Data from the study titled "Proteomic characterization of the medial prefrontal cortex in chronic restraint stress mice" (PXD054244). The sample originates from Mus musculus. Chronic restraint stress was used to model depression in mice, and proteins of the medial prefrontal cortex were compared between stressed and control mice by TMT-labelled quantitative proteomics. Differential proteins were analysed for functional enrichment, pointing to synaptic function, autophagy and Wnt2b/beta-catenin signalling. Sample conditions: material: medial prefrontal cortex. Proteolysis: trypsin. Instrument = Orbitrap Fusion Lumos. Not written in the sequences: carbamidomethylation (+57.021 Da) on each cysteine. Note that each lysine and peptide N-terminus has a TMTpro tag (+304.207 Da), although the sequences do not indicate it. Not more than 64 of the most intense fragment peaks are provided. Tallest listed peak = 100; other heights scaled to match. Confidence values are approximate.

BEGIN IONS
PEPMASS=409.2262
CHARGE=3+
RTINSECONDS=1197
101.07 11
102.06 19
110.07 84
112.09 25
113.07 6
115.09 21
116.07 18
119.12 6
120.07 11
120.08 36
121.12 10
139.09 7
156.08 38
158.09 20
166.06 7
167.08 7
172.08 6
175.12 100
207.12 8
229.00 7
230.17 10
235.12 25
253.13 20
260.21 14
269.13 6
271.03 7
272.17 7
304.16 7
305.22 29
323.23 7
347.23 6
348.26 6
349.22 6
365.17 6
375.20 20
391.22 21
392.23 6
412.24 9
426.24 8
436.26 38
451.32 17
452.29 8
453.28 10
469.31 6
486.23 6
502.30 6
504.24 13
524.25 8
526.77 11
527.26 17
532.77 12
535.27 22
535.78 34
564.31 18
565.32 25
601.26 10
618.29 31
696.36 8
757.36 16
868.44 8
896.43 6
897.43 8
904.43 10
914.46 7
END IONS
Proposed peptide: FRNEAER
Assignment confidence: 99%
Precursor error: +2.6 ppm
Backbone bonds with an ion: 6 of 6
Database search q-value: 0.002
Residues whose order the peaks leave open: none
Fragment matches: [(102.06, "imm E"), (112.09, "imm R-NH3"), (120.08, "imm F"), (158.09, "y1-NH3"), (175.12, "y1"), (304.16, "y2"), (305.22, "intact tag"), (375.20, "y3"), (426.24, "b4^2"), (452.29, "b1"), (486.23, "y4-H2O"), (504.24, "y4"), (601.26, "y5-NH3"), (618.29, "y5"), (757.36, "y6-NH3")]